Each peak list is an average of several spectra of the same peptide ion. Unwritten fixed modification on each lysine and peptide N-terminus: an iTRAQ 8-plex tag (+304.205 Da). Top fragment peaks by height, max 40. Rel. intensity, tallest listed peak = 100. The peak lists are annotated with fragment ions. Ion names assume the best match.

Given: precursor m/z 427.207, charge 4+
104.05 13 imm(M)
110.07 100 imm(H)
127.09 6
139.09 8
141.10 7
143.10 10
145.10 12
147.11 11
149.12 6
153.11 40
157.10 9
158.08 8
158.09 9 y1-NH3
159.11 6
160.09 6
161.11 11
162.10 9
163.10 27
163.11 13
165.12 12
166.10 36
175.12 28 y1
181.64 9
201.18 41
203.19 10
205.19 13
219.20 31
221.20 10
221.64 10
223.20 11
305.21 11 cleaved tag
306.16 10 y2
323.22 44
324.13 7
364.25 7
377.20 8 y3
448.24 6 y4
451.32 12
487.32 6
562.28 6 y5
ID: DAHSGMSGPNAAMR (confidence 90%)
Theoretical neutral mass: 1704.7979 Da
Explained intensity: 30%
Bonds covered: 5 of 13
Order taken from the database: D1-P9

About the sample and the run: Species sampled: Escherichia coli. Peptides were fragmented with HCD.